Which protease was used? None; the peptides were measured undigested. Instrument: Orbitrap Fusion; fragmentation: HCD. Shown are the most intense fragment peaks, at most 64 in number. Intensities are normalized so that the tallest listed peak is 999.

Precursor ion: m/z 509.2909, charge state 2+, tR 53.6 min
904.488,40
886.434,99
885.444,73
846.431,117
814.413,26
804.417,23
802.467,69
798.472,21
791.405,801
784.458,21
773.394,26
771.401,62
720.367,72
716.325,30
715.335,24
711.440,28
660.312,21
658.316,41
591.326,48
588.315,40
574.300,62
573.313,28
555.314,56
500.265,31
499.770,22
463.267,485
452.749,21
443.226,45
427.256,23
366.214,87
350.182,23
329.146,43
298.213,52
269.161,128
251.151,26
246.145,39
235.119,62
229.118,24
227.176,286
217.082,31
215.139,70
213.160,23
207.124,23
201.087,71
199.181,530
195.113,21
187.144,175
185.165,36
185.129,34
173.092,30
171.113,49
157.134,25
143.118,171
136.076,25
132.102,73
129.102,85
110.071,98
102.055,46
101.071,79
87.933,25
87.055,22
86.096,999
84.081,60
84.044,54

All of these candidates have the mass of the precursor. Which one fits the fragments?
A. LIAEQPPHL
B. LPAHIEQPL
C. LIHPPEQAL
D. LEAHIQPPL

LIAEQPPHL (A). The counts of b and y ions that match are 13 for A, 3 for B, 5 for C and 3 for D.

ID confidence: secure
Peak annotations: 84.044 imm. E-H2O, 86.096 imm. L/I, 101.071 imm. Q, 102.055 imm. E, 110.071 imm. H, 132.102 y1, 157.134 int. IA-CO, 173.092 int. AE-CO, 185.129 int. IA, 195.113 int. PP, 199.181 a2, 201.087 int. AE, 207.124 int. PH-CO, 227.176 b2, 235.119 int. PH, 251.151 y2-H2O, 269.161 y2, 298.213 b3, 329.146 int. AEQ, 366.214 y3, 427.256 b4, 452.749 y8++, 463.267 y4, 555.314 b5, 574.300 y5-NH3, 591.326 y5, 720.367 y6, 773.394 y7-H2O, 791.405 y7, 904.488 y8
Another precursor seems to contribute: GLSERDINL/2 at m/z 508.77, with 171.113 b2, 246.145 y2, 658.316 b6, 771.401 b7, 846.431 y7, 885.444 b8